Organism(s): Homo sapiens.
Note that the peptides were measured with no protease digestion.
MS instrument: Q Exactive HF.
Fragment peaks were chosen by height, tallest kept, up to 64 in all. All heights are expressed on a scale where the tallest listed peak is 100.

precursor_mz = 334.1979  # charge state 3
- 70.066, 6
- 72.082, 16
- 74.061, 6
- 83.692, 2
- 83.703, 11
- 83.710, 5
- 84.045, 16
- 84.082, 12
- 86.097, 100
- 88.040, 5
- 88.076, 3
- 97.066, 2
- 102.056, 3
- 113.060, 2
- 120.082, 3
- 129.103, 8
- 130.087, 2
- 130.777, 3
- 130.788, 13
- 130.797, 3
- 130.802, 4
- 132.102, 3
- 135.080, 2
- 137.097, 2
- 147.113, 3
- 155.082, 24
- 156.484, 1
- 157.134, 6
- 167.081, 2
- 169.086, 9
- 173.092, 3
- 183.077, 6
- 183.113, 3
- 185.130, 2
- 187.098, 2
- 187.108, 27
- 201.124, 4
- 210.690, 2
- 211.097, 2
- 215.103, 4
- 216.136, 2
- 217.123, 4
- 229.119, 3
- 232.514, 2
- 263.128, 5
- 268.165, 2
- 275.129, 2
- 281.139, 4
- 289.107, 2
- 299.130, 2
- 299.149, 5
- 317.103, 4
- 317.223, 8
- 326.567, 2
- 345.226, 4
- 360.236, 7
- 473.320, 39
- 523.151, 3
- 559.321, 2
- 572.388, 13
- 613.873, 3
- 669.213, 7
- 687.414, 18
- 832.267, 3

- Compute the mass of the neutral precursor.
  That works out to 999.572 Da: (m/z − 1.00728) × 3.

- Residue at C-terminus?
  That is lysine (K).

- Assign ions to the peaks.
  147.113: y1 +K
74.061: y1 2+
360.236: y3 +RG
473.320: y4 +I
572.388: y5 +V
687.414: y6 +D
129.103: y1-H2O
130.087: y1-NH3
187.108: y2-NH3
183.077: b2-H2O
102.056: a1
173.092: a2
157.134: internal-AL-CO
185.130: internal-AL
201.124: internal-LD-CO
215.103: internal-DV
229.119: internal-LD
72.082: Imm-V
84.045: Imm-E-H2O
84.082: Imm-K-NH3
86.097: Imm-L/I
88.040: Imm-D

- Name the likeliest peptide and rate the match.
  EALDVIRGK (0.99)

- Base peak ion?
  For m/z 86.097, the assignment is Imm-L/I: the immonium ion of leucine or isoleucine.